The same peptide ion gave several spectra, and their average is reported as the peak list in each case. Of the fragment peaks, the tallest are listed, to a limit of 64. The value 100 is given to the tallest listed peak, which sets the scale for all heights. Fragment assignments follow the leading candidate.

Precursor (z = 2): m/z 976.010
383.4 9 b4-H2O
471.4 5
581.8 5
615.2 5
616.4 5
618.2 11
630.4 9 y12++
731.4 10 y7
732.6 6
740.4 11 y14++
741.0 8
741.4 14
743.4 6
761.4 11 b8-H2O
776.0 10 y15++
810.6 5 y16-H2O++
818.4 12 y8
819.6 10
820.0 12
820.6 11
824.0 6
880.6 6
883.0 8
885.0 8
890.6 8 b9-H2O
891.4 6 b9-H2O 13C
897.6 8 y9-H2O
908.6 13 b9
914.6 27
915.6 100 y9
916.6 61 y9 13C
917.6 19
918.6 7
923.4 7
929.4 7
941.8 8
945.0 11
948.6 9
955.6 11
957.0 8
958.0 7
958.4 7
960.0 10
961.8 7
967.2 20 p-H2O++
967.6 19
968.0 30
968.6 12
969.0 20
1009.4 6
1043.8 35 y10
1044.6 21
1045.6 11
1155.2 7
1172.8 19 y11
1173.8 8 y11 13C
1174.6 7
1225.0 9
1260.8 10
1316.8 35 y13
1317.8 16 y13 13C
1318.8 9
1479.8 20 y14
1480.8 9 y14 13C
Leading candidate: ALESAYGSEKPSLTSAAIR
Est. probability: 99%
PTMs: none
Molecular formula: C84H139N23O30
Theoretical neutral mass: 1950.0058 Da
Stretches of unproven order: A1-S4, L13-R19

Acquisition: organism=Danio rerio. Fragmentation was done with CID. Fragment tolerance: 0.5 m/z.